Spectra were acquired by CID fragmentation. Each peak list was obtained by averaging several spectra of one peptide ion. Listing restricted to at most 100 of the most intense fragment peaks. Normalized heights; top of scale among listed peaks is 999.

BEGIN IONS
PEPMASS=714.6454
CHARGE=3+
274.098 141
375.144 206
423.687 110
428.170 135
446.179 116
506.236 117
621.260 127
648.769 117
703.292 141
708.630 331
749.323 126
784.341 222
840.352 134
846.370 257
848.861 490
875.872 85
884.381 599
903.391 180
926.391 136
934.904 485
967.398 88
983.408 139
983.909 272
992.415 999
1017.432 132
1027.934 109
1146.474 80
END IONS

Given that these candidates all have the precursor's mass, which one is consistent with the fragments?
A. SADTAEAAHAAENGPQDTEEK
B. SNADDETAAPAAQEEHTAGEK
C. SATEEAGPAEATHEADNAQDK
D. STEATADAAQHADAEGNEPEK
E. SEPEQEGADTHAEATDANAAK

Chosen: A (SADTAEAAHAAENGPQDTEEK). The number of matched b and y ions is 18 for A, 1 for B, 3 for C, 1 for D and 1 for E.

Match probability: 0.99
Ion assignments: {"506.236": "y4", "621.260": "y5", "749.323": "y6", "846.370": "y7", "423.687": "y7^2", "903.391": "y8", "1017.432": "y9", "1146.474": "y10", "784.341": "y15^2", "848.861": "y16^2", "884.381": "y17^2", "934.904": "y18^2", "992.415": "y19^2", "1027.934": "y20^2", "274.098": "b3", "375.144": "b4", "446.179": "b5", "648.769": "b14^2", "840.352": "y16-NH3^2", "875.872": "y17-NH3^2", "926.391": "y18-NH3^2", "983.408": "y19-H2O^2", "983.909": "y19-NH3^2", "428.170": "b5-H2O", "708.630": "precursor-H2O^3"}